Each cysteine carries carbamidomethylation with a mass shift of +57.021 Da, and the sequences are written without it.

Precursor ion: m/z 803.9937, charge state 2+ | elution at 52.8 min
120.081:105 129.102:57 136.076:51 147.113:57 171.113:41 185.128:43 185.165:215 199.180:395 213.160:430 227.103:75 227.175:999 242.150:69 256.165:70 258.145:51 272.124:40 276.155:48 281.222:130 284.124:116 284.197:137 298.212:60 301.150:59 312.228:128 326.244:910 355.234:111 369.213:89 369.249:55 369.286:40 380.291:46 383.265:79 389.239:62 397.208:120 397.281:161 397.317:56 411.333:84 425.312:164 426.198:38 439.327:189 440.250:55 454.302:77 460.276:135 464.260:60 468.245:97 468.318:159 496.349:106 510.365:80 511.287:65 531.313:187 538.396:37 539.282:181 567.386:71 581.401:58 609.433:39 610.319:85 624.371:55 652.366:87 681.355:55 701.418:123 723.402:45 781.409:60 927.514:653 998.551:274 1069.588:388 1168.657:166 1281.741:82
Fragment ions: y1 147.113 | y2 276.155 | y3 389.239 | y4 460.276 | y5 531.313 | y7 701.418 | y9 927.514 | y9++ 464.260 | y10 998.551 | y11 1069.588 | y12 1168.657 | y13 1281.741 | b2 227.175 | b3 326.244 | b4 439.327 | b5 538.396 | b6 609.433 | y1-H2O 129.102 | y2-H2O 258.145 | a2 199.180 | a4 411.333 | internal VA 171.113 | internal IA 185.128 | internal LV-CO 185.165 | internal LV 213.160 | internal PE 227.103 | internal VAA 242.150 | internal IAA 256.165 | internal PEG 284.124 | internal LVA 284.197 | internal VLV 312.228 | internal LVAA 355.234 | internal IAAL 369.249 | internal VLVA 383.265 | internal PEGI 397.208 | internal LVLV 425.312 | internal PEGIA 468.245 | internal PEGIAA 539.282
What it could be:
1. ILVLVAAPEGIAALEK (near certain, 99%)
Calculated monoisotopic mass: 1605.9705 Da | Precursor mass error: +1.4 ppm | Bonds covered: 12 of 15 | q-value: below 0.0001 | Taxon: Aliivibrio salmonicida | Measured neutral mass: 1605.973 Da | Order not fixed by the main ion series: P8-E9, G10-I11

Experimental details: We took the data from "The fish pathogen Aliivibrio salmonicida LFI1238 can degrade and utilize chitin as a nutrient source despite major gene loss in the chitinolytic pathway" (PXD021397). The biological material was derived from Aliivibrio salmonicida LFI1238. Sample details: strain: LFI1238; medium: minimal medium with 1% beta-chitin as sole carbon source; time: mid-exponential phase. Digestion protease: trypsin. MS2 spectra: HCD, acquired on Q Exactive.